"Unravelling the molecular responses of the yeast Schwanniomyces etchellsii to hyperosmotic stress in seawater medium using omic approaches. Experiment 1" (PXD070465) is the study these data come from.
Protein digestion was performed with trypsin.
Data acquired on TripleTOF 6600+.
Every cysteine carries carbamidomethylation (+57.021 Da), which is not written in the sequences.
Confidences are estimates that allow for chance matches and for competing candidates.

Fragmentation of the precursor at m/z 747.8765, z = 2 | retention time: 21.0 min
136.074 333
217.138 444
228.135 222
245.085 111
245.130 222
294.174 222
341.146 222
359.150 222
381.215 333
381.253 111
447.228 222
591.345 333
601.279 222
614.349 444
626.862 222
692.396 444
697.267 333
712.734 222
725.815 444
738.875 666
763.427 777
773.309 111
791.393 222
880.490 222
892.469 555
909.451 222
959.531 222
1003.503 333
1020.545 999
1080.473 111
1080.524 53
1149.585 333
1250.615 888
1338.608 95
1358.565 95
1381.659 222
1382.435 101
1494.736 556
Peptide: IMTEQEATPLSFK
Chance of being right: 0.99
Other candidates: none
Mass error: -3.4 ppm; Explained intensity: 61%; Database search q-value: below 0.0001; Measured neutral mass: 1493.738 Da; Residues the ladder does not order: P9-L10, F12-K13
Annotation: y_9 at 1020.545, y_11 at 1250.615, y_7 at 763.427, precursor-H2O++ at 738.875, precursor at 1494.736, y_8 at 892.469, a_2 at 217.138, y_6 at 692.396, y_9-NH3 at 1003.503, y_3 at 381.215, y_5 at 591.345, y_10 at 1149.585, b_2 at 245.130, y_2 at 294.174, y_12 at 1381.659